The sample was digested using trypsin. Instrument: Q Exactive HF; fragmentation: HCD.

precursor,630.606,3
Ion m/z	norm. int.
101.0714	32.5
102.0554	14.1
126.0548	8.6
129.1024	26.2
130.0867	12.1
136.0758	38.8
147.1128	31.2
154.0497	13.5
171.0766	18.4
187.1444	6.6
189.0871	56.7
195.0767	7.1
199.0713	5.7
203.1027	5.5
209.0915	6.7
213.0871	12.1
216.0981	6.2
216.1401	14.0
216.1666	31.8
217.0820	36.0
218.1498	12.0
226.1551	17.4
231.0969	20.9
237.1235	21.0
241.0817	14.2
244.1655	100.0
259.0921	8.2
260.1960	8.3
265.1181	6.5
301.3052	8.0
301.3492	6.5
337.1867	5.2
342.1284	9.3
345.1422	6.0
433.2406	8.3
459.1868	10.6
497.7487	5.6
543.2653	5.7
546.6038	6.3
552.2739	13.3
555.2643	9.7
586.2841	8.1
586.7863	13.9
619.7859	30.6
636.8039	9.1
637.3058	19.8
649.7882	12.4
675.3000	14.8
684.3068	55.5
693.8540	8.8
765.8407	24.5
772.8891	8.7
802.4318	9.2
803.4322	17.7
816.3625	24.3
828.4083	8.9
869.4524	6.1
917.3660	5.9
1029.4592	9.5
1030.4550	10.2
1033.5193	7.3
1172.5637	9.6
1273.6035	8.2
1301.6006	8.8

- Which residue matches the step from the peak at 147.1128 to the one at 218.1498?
  The gap equals 71.0370 and corresponds to alanine (A), which has a residue mass of 71.0371.

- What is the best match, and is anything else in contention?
  EETYEEDREFESQAK
Estimated confidence: secure

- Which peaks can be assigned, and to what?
  y1 +K = 147.1128, y2 +A = 218.1498, y4 +SQ = 433.2406, y8²⁺ = 497.7487, y9²⁺ +D = 555.2643, y10²⁺ +E = 619.7859, y11²⁺ +E = 684.3068, y12²⁺ +Y = 765.8407, y13²⁺ +T = 816.3625, b2 +EE = 259.0921, y1-H2O = 129.1024, y1-NH3 = 130.0867, y11-H2O²⁺ = 675.3000, b2-H2O = 241.0817, b3-H2O = 342.1284, a1 = 102.0554, a2 = 231.0969, int(ESQ) = 345.1422, imm(Q) = 101.0714, imm(Y) = 136.0758

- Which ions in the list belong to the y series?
  y1, y2, y4, y8, y9, y10, y11, y12 and y13.